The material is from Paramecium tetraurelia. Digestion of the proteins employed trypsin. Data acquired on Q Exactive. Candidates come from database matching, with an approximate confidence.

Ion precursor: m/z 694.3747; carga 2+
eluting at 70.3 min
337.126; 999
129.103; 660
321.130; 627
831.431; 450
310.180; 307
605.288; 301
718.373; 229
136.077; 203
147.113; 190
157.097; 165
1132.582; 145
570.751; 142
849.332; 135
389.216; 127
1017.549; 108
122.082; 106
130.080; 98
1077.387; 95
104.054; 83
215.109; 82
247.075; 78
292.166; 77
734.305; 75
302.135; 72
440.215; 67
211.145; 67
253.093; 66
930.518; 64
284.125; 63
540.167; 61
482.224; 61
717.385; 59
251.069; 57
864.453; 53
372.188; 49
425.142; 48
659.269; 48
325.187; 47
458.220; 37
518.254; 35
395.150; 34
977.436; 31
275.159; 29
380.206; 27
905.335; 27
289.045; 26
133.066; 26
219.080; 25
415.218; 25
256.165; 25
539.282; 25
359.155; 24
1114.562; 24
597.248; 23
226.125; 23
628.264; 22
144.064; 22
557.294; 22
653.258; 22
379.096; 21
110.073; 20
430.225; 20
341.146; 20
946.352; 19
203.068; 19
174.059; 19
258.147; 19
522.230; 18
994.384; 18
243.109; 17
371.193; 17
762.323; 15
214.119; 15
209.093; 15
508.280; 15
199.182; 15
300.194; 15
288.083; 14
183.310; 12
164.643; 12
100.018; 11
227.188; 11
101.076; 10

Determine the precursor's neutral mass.
The calculation (m/z − 1.00728) × 2 returns 1386.735 Da.

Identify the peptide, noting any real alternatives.
GVVDSVLISENQK [0.99]

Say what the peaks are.
* 147.113 = y1
* 389.216 = y3
* 518.254 = y4
* 605.288 = y5
* 718.373 = y6
* 930.518 = y8
* 1017.549 = y9
* 1132.582 = y10
* 157.097 = b2
* 256.165 = b3
* 371.193 = b4
* 458.220 = b5
* 557.294 = b6
* 258.147 = y2-NH3
* 372.188 = y3-NH3
* 1114.562 = y10-H2O
* 440.215 = b5-H2O
* 539.282 = b6-H2O
* 129.103 = a2
* 284.125 = internal-VDS-H2O
* 300.194 = internal-SVL
* 302.135 = internal-VDS
* 415.218 = internal-DSVL

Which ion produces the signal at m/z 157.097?
m/z 157.097, ion b2, the first 2 residues (GV), charge 1+.

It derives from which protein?
DNA-directed RNA polymerase subunit beta (GSPATT00010750001, A0CUT2), residues 932 to 944 (other genes whose proteins hold it: 1).

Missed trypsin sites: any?
No missed sites.